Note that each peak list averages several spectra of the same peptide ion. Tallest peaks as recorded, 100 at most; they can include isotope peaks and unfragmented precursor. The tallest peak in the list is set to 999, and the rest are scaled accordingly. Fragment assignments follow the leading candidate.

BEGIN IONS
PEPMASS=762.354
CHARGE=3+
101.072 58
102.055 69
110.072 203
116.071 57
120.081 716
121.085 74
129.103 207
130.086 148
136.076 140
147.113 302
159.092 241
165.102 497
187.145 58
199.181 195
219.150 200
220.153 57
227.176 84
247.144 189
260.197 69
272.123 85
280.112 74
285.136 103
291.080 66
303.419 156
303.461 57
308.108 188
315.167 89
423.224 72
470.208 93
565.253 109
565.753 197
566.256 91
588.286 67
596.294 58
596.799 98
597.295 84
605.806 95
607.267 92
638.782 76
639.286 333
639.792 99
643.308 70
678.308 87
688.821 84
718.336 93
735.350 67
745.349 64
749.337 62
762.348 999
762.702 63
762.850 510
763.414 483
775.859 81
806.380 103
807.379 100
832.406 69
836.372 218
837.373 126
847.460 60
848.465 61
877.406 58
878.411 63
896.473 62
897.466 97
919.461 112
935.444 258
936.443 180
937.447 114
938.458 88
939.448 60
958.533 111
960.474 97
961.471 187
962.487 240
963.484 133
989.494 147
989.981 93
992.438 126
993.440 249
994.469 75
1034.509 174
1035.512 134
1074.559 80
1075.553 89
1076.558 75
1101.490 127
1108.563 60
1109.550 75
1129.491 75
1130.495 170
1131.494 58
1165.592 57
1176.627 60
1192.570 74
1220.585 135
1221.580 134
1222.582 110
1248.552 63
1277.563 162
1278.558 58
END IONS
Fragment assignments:
- immonium Q, 101.072
- immonium H, 110.072
- immonium F, 120.081
- immonium F+i, 121.085
- y1-18, 129.103
- y1-17, 130.086
- immonium Y, 136.076
- y1, 147.113
- immonium W, 159.092
- a2, 280.112
- b2, 308.108
- int. GGSL, 315.167
- y3, 470.208
- y4, 607.267
- y5, 678.308
- y12^2, 718.336
- b7, 735.350
- y6, 749.337
- p^3, 762.348
- y13^2, 775.859
- y14^2, 832.406
- y7, 836.372
- y7+i, 837.373
- y8, 935.444
- y8+i, 936.443
- y8+2i, 937.447
- y8+3i, 938.458
- y18^2, 989.494
- y18^2+i, 989.981
- y9, 1034.509
- y9+i, 1035.512
- y10, 1220.585
- y10+i, 1221.580
- y10+2i, 1222.582
Peptide call: FC(+57.02)GGSLIN(+0.98)SQWVVSAAHC(+57.02)YK (0.99)
Calculated mass: 2284.0405 Da
Backbone bonds with an ion: 13 of 19
Order not fixed by the main ion series: F1-C2, G3-L6, S9-Q10, C18-Y19

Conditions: The origin of the sample is Escherichia coli. Fragmented by HCD.